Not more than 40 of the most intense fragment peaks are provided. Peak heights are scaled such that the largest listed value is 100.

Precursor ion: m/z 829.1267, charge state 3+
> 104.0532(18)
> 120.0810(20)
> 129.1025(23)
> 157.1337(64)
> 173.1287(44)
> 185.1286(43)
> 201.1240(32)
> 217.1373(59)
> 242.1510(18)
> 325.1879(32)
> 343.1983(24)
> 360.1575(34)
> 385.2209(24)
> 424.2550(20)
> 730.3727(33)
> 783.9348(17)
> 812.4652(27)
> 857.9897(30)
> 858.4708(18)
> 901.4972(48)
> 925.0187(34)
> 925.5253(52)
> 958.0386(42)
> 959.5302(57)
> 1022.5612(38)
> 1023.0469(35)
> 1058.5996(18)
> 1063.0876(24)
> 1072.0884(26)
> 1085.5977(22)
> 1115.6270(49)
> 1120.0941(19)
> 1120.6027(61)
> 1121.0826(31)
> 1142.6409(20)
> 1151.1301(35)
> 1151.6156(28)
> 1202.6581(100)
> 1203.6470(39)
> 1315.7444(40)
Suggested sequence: ALGTVELSTGLQISGVFTNVLTHK
Probability correct: 99%
Not ruled out: none
Modified residues: none; Theoretical neutral mass: 2484.3588 Da; Precursor mass error: -0.2 ppm; Matched intensity: 61%; Backbone bonds with an ion: 13 of 23; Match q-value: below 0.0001; Source protein: Phenylalanine 4-monooxygenase (Celly_0690, F0RBQ8); Organism: Cellulophaga lytica; Observed mass: 2484.358 Da
Fragment assignments:
120.0810	F immonium
129.1025	y1-H2O
157.1337	a2
173.1287	internal TV-CO
185.1286	b2
201.1240	internal TV
242.1510	b3
325.1879	b4-H2O
343.1983	b4
385.2209	y3
424.2550	b5-H2O
812.4652	y7
901.4972	y17 2+
958.0386	y18 2+
959.5302	y8
1022.5612	y19 2+
1058.5996	y9
1063.0876	y20-H2O 2+
1072.0884	y20 2+
1115.6270	y10
1151.1301	y22 2+
1202.6581	y11
1315.7444	y12

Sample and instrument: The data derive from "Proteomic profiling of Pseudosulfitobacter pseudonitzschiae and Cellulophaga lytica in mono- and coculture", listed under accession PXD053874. Species in the dataset: Cellulophaga lytica and Pseudosulfitobacter pseudonitzschiae. Proteins were cut into peptides with trypsin. MS/MS on Orbitrap Exploris 480, fragmentation by HCD.